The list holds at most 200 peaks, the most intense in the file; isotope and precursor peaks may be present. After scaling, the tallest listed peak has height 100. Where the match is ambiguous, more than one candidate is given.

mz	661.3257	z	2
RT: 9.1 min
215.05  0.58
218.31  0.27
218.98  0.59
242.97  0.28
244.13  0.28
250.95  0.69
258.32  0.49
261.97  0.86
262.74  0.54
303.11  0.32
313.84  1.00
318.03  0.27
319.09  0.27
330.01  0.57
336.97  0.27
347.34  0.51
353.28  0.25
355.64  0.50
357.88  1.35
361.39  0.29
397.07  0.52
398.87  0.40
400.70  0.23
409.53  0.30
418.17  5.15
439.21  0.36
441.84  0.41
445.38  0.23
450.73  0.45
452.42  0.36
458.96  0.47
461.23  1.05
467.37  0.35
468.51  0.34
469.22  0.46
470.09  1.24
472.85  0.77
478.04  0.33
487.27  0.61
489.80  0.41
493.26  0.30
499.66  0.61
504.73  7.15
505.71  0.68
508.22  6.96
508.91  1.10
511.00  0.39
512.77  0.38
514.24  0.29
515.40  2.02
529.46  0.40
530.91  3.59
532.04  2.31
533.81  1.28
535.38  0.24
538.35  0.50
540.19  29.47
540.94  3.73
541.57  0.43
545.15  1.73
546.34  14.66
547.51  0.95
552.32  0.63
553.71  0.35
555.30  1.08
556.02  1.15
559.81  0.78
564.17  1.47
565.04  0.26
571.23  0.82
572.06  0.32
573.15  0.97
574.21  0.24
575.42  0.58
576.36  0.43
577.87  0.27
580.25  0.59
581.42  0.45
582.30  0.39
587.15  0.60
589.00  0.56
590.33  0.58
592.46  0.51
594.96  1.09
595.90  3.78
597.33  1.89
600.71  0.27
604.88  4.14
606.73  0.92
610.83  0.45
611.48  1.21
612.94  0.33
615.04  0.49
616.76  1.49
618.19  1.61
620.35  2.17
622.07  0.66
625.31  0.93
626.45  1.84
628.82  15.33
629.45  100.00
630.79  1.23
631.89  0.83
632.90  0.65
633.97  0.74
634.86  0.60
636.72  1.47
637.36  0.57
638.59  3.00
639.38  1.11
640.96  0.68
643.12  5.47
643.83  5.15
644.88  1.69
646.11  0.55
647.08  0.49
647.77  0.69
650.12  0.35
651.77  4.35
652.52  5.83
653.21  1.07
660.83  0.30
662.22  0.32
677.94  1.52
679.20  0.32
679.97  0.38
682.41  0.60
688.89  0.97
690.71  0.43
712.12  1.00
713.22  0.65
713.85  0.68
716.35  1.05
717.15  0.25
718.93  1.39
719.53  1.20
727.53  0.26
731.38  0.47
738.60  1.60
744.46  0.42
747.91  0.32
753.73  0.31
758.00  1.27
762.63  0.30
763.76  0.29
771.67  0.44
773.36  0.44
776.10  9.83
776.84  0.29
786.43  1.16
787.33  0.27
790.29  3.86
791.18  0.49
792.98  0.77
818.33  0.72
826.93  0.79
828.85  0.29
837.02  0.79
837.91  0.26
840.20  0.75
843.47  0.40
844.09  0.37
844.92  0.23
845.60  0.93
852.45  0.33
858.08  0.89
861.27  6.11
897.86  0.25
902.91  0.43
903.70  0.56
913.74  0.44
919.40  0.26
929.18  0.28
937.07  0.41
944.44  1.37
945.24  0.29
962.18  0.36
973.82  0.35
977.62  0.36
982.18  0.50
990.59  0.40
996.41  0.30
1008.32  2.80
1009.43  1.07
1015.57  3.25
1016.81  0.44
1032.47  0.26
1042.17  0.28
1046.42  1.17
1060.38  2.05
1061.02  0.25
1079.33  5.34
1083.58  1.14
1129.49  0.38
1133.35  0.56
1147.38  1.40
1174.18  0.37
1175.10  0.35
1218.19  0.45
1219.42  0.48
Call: IEAM[+15.9949]AEDKGVSR
Confidence: secure
Competing matches: nothing close
PTMs: oxidation on M4; Chemical formula: C53H92N16O21S; Theoretical neutral mass: 1320.6344 Da; Precursor error: +1.9 ppm; Share of listed intensity explained: 25%; Backbone bonds with an ion: 8 of 11; Protein match: Putative oxidoreductase (C8U37_11191, A0A2T5IJK2); Residues: 241-252; Organism: Trichococcus patagoniensis; Measured neutral mass: 1320.637 Da
Annotation: y4 418.17, y5 546.34, y7 790.29, y8 861.27, y9 1008.32, y9 2+ 504.73, y10 1079.33, y10 2+ 540.19, y11 2+ 604.88, b7 776.10, b10 1060.38, y5 isotope 547.51, y7 isotope 791.18, y9 isotope 1009.43

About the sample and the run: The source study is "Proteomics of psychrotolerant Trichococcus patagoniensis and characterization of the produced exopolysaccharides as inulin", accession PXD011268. Source organism: Trichococcus patagoniensis. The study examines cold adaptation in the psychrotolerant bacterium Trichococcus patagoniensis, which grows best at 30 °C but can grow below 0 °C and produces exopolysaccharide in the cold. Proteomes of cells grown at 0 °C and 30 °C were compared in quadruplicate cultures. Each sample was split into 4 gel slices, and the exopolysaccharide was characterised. The sample: strain: DSM 18806T; material: cells; treatment: growth at 0 °C; extract: French press lysate, in-gel tryptic digest; fraction: gel slice c. Digestion enzyme: trypsin. The fragmentation method was CID, and the measurements were made on LTQ Orbitrap. Fragments were measured at unit resolution, so match them within 0.5 m/z.